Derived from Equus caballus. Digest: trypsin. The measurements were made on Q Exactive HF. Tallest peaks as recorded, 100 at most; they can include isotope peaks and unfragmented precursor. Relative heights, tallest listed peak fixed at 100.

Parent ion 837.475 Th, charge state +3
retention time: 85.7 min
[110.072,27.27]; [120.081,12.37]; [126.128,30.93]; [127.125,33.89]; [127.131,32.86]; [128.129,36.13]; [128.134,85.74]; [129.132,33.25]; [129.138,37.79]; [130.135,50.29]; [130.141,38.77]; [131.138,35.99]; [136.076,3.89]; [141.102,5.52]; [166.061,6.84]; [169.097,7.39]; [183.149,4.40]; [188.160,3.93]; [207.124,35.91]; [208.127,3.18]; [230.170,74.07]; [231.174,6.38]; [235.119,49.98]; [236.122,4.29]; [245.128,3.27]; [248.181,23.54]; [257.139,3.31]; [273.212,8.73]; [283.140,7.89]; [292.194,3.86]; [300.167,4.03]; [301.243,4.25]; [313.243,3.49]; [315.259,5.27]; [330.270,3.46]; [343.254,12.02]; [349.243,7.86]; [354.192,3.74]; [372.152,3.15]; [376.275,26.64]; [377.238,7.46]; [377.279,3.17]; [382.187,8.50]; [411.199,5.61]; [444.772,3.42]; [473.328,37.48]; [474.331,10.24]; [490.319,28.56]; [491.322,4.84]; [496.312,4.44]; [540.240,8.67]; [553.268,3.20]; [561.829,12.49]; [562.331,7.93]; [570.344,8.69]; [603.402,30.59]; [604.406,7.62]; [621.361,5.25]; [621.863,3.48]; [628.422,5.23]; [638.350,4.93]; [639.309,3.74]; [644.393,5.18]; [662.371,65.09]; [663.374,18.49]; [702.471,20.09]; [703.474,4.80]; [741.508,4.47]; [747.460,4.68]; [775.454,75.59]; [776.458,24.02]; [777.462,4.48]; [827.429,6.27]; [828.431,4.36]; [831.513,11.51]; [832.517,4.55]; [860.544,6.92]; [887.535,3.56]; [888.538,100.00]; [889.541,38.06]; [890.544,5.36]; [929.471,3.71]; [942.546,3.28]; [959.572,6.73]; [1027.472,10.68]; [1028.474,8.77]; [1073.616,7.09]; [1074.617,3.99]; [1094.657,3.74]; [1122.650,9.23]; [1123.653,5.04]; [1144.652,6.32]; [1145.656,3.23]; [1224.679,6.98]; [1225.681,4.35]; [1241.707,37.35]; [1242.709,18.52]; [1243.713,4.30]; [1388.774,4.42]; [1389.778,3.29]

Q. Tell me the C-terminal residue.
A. That is lysine (K).

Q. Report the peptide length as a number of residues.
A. 18 residues.

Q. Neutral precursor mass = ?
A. 2509.403 Da. Working: subtract the proton mass 1.00728 from the m/z, then multiply by 3.

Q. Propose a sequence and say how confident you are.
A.
1. [TMT6plex]-LFGDIIPHFPANQEVLNK[TMT6plex] (0.99)

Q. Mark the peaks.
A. 110.07: H immonium, 120.08: F immonium, 126.13: reporter, 127.13: reporter, 127.13: reporter, 128.13: reporter, 128.13: reporter, 129.13: reporter, 129.14: reporter, 130.14: reporter, 130.14: reporter, 131.14: reporter, 141.10: internal-PA-CO, 169.10: internal-PA, 207.12: internal-PH-CO, 208.13: internal-PH-CO M+1, 230.17: intact tag, 231.17: intact tag M+1, 235.12: internal-PH, 236.12: internal-PH M+1, 245.13: internal-FP, 283.14: internal-PAN, 315.26: a1, 343.25: b1, 372.15: internal-NQE, 376.28: y1, 377.28: y1 M+1, 382.19: internal-PHF, 411.20: internal-PANQ, 490.32: b2, 491.32: b2 M+1, 540.24: internal-PANQE, 561.83: b8++, 562.33: b8++ M+1, 603.40: y3, 604.41: y3 M+1, 621.36: y9++, 621.86: y9++ M+1, 639.31: internal-PANQEV, 662.37: b4, 663.37: b4 M+1, 702.47: y4, 703.47: y4 M+1, 747.46: a5, 775.45: b5, 776.46: b5 M+1, 777.46: b5 M+2, 831.51: y5, 832.52: y5 M+1, 860.54: a6, 888.54: b6, 889.54: b6 M+1, 890.54: b6 M+2, 942.55: y6-NH3, 959.57: y6, 1073.62: y7, 1074.62: y7 M+1, 1094.66: a8, 1122.65: b8, 1123.65: b8 M+1, 1144.65: y8, 1145.66: y8 M+1, 1224.68: y9-NH3, 1225.68: y9-NH3 M+1, 1241.71: y9, 1242.71: y9 M+1, 1243.71: y9 M+2, 1388.77: y10, 1389.78: y10 M+1

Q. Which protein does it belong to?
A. Adenylosuccinate synthetase isozyme 2 (ADSS2, A0A3Q2KNI6), residues 436 to 453; the same sequence is also encoded elsewhere (other genes: 2).

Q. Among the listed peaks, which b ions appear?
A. b1, b2, b4, b5, b6 and b8.

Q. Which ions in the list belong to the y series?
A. y1, y3, y4, y5, y6, y7, y8, y9 and y10.